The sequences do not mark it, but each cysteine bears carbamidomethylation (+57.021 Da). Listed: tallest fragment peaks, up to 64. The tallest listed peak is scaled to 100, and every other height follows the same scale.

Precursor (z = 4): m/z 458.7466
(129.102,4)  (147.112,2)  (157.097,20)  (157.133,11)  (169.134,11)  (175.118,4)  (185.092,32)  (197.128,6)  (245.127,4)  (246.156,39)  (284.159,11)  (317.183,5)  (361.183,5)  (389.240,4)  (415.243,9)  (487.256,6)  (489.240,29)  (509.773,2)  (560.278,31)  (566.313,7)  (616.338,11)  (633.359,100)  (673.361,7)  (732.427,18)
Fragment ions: 246.16: y2, 560.28: y6, 489.24: y5, 157.13: a2, 673.36: y7, 361.18: y3, 175.12: y1, 245.13: y5^2
Best candidate: LADERLDKAFLAGADAR
Estimated probability: 90%
Mods: none; Calculated mass: 1830.9588 Da; Error: -0.8 ppm; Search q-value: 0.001; Protein match: Phosphoserine aminotransferase (serC, Q88M07); Residues: 303-319; Taxon: Pseudomonas putida; Measured neutral mass: 1830.957 Da

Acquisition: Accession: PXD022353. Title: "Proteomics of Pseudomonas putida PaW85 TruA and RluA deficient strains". Biological source: Pseudomonas putida KT2440. Experimental condition: strain: PaW85 (KT2440 isogenic); material: whole cells; genotype: truA deletion; medium: M9 glucose + casamino acids; time: mid-log phase. The peptides result from digestion with trypsin. The instrument was LTQ Orbitrap XL.